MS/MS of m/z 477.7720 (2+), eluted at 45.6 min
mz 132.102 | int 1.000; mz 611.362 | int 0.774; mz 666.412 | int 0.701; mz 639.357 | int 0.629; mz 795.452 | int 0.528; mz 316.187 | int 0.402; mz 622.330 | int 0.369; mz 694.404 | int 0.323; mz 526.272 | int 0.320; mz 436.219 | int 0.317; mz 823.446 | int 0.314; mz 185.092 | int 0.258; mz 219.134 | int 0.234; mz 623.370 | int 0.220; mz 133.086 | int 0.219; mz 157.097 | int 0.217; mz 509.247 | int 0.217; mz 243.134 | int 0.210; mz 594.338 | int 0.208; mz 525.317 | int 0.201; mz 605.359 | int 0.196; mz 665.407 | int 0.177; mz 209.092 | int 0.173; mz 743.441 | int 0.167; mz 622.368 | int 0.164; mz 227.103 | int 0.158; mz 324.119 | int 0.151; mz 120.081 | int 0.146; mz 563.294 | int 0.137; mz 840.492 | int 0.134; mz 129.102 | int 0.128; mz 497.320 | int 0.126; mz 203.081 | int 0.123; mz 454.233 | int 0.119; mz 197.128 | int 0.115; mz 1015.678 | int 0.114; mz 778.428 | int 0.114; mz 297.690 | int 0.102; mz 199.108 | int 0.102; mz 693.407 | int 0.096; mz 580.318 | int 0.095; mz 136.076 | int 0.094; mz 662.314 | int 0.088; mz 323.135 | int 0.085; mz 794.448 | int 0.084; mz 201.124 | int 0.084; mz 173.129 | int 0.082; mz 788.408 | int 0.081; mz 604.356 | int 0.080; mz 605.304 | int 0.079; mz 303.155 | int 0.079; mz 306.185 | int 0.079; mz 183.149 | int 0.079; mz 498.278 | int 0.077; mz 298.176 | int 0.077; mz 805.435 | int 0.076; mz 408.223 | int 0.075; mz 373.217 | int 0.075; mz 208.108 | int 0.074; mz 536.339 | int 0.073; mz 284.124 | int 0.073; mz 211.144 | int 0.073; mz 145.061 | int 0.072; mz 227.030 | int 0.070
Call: NPSRALPSL, probability 99%
Mass error: +0.0 ppm
Intensity explained: 47%
Cleavages seen: 6 of 8
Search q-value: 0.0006
From protein: TRAF-type zinc finger domain-containing protein 1 (TRAFD1, O14545)
Position in protein: 313-321
Precursor neutral mass: 953.529 Da
Ions assigned:
132.102 → y1
611.362 → a6
639.357 → b6
795.452 → a8
316.187 → y3
622.330 → b6-NH3
526.272 → b5
823.446 → b8
219.134 → y2
509.247 → b5-NH3
525.317 → internal PSRAL
743.441 → y7
622.368 → internal PSRALP
840.492 → y8
201.124 → y2-H2O
498.278 → a5
298.176 → y3-H2O
805.435 → b8-H2O

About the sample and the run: Species sampled: Homo sapiens. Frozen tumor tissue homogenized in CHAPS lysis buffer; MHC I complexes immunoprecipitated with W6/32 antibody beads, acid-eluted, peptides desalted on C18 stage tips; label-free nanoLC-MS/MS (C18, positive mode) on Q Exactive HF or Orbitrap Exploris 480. The sample: material: lung tumor tissue; clinical group: non-small cell lung carcinoma; extract: MHC class I immunoprecipitation (W6/32), eluted peptides. No protease step here; the peptides were measured undigested.